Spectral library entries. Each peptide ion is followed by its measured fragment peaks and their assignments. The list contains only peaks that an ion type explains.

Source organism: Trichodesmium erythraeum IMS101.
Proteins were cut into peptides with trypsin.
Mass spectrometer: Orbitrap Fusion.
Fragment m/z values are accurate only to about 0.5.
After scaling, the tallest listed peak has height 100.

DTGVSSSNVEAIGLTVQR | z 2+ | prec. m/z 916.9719
673.44; 100 = y6 / 986.52; 78 = y9 / 859.95; 59 = y17++ / 786.46; 54 = y7
674.47; 47 = y6 isotope / 857.49; 45 = y8 / 274.10; 39 = b3 / 1373.64; 37 = y13
634.32; 34 = b7 / 1200.54; 34 = b13-NH3 / 256.06; 33 = b3-H2O / 175.14; 31 = y1
198.98; 30 = b2-H2O / 643.81; 28 = y12++ / 286.15; 25 = y2-NH3
Assignment confidence: 99%

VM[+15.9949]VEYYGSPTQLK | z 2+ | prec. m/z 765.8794
247.07; 100 = b2 / 586.34; 79 = y5 / 893.47; 66 = y8 / 730.40; 55 = y7
1056.51; 49 = y9 / 1185.55; 37 = y10 / 346.14; 32 = b3 / 894.45; 31 = y8 isotope
136.13; 31 = Imm-Y / 1284.57; 31 = y11 / 1057.48; 27 = y9 isotope / 1285.59; 25 = y11 isotope
1186.55; 23 = y10 isotope / 587.38; 20 = y5 isotope / 731.45; 17 = y7 isotope / 475.24; 15 = b4
945.46; 14 = b8 / 673.34; 14 = y6 / 219.11; 13 = a2
Assignment confidence: 99%

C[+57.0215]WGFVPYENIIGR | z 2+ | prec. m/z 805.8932
961.50; 100 = y8 / 404.11; 48 = b3 / 347.11; 34 = b2 / 319.10; 34 = a2
1264.65; 28 = y11 / 1060.54; 24 = y9 / 572.31; 20 = y5 / 1061.53; 16 = y9 isotope
405.13; 15 = b3 isotope / 523.17; 15 = a4 / 551.20; 12 = b4 / 175.08; 10 = y1
136.07; 9 = Imm-Y / 329.15; 8 = b2-H2O / 1266.55; 8 = b10
Assignment confidence: 99%